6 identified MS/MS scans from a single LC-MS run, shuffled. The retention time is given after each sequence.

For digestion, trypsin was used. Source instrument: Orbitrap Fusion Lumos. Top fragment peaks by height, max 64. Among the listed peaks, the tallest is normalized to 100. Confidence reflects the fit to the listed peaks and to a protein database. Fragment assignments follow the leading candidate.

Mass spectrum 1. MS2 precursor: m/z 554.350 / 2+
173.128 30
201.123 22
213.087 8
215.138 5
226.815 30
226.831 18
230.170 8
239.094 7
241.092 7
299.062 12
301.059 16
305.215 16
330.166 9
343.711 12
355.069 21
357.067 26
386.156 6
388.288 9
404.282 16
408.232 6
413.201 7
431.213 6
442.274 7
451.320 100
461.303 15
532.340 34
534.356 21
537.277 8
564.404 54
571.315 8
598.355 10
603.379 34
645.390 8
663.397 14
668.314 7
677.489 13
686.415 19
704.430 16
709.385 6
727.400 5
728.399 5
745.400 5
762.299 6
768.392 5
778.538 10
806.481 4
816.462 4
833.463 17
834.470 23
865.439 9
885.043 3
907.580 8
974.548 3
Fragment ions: 451.32 = y1 +K(+304.21); 564.40 = y2 +L; 677.49 = y3 +L; 778.54 = y4 +T; 907.58 = y5 +E; 201.12 = b2 +TV; 330.17 = b3 +E; 431.21 = b4 +T; 413.20 = b4-18; 173.13 = a2; 305.22 = cleaved tag
Call: TVETLLK(+304.21) (0.98)
tR = 56.8 min

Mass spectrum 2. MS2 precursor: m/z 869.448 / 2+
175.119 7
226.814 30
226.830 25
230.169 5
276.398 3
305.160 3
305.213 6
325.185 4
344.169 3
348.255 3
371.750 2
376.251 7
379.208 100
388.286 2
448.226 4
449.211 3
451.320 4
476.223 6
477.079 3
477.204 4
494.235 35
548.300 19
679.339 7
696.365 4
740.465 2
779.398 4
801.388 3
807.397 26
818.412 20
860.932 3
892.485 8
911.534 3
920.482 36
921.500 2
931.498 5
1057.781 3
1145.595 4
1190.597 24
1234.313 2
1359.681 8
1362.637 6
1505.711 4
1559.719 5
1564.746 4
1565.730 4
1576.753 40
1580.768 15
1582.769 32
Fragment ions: 175.12 = y1 +R; 379.21 = y3 +GF; 494.24 = y4 +N(+0.98); 818.41 = y7 +PQV; 931.50 = y8 +L; 1190.60 = y10 +MQ; 1362.64 = y12 +GD; 376.25 = b1 +(+304.21)-A; 548.30 = b3 +GD; 679.34 = b4 +M; 807.40 = b5 +Q; 920.48 = b6 +L; 1145.60 = b8 +PQ; 1359.68 = b10 +VN(+0.98); 305.16 = y2-17; 476.22 = y4-18; 477.20 = y4-17; 801.39 = y7-17; 348.26 = a1; 779.40 = a5; 892.49 = a6; 860.93 = precursor-17(2+); 325.19 = int PQV; 305.21 = cleaved tag
Call: (+304.21)-AGDMQLPQVN(+0.98)GFR (0.99)
tR = 69.0 min

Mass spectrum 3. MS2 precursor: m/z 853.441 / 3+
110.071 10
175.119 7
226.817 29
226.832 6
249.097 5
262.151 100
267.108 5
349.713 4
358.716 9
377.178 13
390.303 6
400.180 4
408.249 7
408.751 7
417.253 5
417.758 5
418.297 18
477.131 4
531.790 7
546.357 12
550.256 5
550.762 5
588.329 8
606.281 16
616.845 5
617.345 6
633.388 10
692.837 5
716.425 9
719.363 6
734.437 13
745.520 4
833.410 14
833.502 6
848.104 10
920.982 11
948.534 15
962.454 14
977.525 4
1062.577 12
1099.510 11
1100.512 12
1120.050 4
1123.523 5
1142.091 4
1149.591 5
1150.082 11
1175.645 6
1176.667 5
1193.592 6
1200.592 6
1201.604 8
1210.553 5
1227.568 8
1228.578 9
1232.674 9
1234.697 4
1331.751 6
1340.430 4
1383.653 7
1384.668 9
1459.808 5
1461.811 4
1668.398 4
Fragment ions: 175.12 = y1 +R; 262.15 = y2 +S; 377.18 = y3 +N(+0.98); 606.28 = y6 +SAA; 719.36 = y7 +I; 833.41 = y8 +N; 962.45 = y9 +E; 1099.51 = y10 +H; 550.26 = y10(2+); 1227.57 = y11 +Q; 1383.65 = y13 +GV; 418.30 = b1 +(+304.21)-L; 546.36 = b2 +Q; 633.39 = b3 +S; 734.44 = b4 +T; 833.50 = b5 +V; 948.53 = b6 +D; 1062.58 = b7 +N; 1175.65 = b8 +L; 1232.67 = b9 +G; 1331.75 = b10 +V; 1459.81 = b11 +Q; 1210.55 = y11-17; 716.43 = b4-18; 390.30 = a1; 249.10 = int HE-18; 267.11 = int HE; 400.18 = int DNLG; 110.07 = H immonium; 550.76 = y10(2+) isotope; 1100.51 = y10 isotope; 1228.58 = y11 isotope; 1384.67 = y13 isotope
Call: (+304.21)-LQSTVDNLGVQHENISAAN(+0.98)SR (0.99)
tR = 59.3 min

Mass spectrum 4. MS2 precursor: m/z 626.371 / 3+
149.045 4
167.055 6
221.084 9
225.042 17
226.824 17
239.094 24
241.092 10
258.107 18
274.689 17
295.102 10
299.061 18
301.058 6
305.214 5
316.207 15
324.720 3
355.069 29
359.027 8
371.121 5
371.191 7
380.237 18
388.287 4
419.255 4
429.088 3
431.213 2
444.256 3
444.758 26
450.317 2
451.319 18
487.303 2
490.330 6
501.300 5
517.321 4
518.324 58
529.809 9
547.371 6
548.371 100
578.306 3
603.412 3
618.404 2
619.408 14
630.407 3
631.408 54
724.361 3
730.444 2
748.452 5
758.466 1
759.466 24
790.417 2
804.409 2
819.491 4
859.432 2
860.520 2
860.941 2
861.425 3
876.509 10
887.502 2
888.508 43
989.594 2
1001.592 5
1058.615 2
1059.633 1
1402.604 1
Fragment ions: 451.32 = y1 +K(+304.21); 548.37 = y2 +P; 274.69 = y2(2+); 619.41 = y3 +A; 748.45 = y4 +E; 819.49 = y5 +A; 876.51 = y6 +G; 989.59 = y7 +I; 419.26 = b2 +(+304.21)-GG; 518.32 = b3 +V; 631.41 = b4 +I; 759.47 = b5 +Q; 888.51 = b6 +E; 1001.59 = b7 +I; 1058.62 = b8 +G; 730.44 = y4-18; 490.33 = a3; 603.41 = a4; 258.11 = int QE; 371.19 = int IQE; 305.21 = cleaved tag
Call: (+304.21)-GGVIQEIGAEAPK(+304.21) (0.99)
tR = 67.7 min

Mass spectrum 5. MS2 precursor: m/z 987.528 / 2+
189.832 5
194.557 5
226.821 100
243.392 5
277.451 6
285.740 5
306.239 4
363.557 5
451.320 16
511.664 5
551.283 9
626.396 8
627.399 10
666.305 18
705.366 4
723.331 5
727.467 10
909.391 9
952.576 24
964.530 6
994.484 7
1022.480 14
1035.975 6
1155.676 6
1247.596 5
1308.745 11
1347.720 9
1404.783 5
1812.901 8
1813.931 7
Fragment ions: 451.32 = y1 +K(+304.21); 727.47 = y3 +YI; 952.58 = y5 +PQ; 1308.75 = y9; 551.28 = b2 +(+304.21)-MD; 666.31 = b3 +N(+0.98); 723.33 = b4 +G; 909.39 = b6 +EG; 1022.48 = b7 +L; 1247.60 = b9 +PQ; 994.48 = a7
Call: (+304.21)-MDN(+0.98)GEGLPQYIK(+304.21) (0.99)
tR = 69.8 min

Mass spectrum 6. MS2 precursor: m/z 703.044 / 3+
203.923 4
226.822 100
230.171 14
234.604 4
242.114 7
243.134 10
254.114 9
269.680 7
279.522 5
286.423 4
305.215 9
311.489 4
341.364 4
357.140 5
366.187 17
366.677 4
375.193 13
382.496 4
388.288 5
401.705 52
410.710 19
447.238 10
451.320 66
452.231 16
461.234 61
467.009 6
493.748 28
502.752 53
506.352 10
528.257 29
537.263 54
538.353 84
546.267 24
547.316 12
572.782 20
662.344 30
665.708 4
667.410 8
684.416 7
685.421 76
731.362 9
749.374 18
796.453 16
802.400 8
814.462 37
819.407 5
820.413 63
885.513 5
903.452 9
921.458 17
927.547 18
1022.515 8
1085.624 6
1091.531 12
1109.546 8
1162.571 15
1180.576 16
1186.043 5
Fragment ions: 451.32 = y1 +K(+304.21); 538.35 = y2 +S; 269.68 = y2(2+); 685.42 = y3 +F; 814.46 = y4 +E; 927.55 = y5 +L; 1085.62 = y7 +SA; 547.32 = b2 +(+304.21)-NQ; 662.34 = b3 +D; 749.37 = b4 +S; 820.41 = b5 +A; 921.46 = b6 +T; 1022.52 = b7 +T; 1109.55 = b8 +S; 1180.58 = b9 +A; 667.41 = y3-18; 796.45 = y4-18; 731.36 = b4-18; 802.40 = b5-18; 903.45 = b6-18; 1091.53 = b8-18; 1162.57 = b9-18; 243.13 = int LE; 305.22 = cleaved tag
Call: (+304.21)-NQDSATTSALEFSK(+304.21) (0.99)
tR = 61.4 min